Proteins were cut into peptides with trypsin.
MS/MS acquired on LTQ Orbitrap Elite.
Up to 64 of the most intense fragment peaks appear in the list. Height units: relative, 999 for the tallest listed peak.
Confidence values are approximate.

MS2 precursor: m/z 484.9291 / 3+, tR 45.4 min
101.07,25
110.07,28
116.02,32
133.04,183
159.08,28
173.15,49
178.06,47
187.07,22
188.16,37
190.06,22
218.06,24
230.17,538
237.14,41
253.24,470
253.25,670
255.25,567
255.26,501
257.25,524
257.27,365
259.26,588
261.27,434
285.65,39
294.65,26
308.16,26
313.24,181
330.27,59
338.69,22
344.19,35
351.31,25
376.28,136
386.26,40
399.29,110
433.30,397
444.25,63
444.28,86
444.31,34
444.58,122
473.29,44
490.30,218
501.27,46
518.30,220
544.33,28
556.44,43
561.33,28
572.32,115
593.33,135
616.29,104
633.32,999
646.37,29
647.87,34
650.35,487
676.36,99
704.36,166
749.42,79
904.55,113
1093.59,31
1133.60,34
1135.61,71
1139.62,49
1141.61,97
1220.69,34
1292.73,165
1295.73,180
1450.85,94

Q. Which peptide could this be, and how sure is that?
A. C[Carbamidomethyl]K[TMT6plex]DAVGC[Carbamidomethyl]GK[TMT6plex] (99%)

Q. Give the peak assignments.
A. 376.28 [y1]; 433.30 [y2]; 593.33 [y3]; 650.35 [y4]; 749.42 [y5]; 1292.73 [y8]; 518.30 [b2]; 633.32 [b3]; 704.36 [b4]; 501.27 [b2-NH3]; 616.29 [b3-NH3]; 308.16 [b3-H2O++]; 133.04 [a1]; 490.30 [a2]; 676.36 [a4]; 544.33 [internal K[TMT6plex]DA]; 230.17 [intact tag]